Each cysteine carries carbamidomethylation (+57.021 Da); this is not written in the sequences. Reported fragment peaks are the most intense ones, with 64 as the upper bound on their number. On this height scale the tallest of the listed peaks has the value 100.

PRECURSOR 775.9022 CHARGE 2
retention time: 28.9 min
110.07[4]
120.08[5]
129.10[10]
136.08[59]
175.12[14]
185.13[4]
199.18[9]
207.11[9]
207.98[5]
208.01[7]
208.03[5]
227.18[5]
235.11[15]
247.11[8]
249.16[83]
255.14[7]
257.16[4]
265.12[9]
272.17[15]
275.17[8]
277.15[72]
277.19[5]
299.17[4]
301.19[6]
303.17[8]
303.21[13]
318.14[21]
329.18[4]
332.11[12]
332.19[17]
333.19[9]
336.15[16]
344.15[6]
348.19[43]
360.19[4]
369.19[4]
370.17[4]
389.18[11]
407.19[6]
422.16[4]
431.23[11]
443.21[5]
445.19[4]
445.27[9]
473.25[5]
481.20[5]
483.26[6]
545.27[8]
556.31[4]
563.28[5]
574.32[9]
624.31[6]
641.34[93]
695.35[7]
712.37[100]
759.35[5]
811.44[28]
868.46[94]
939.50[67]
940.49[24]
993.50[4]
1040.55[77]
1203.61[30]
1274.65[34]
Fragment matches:
175.12,y1 +R
272.17,y2 +P
473.25,y4 +SN
641.34,y6 +PA
712.37,y7 +A
811.44,y8 +V
868.46,y9 +G
939.50,y10 +A
1040.55,y11 +T
1203.61,y12 +Y
1274.65,y13 +A
277.15,b2 +YI
348.19,b3 +A
255.14,y2-17
369.19,y3-17
624.31,y6-17
695.35,y7-17
249.16,a2
185.13,internal IA
207.11,internal AY-28
235.11,internal AY
247.11,internal YT-18
265.12,internal YT
299.17,internal AGVA
318.14,internal AYT-18
329.18,internal TAGV
336.15,internal AYT
370.17,internal PASN
407.19,internal AYTA
136.08,imm Y
Call: YIAYTAGVAPASNPR, confident
Mods: none | Error: +0.6 ppm

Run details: The sample was digested using trypsin. Spectra were recorded on Q Exactive using HCD fragmentation.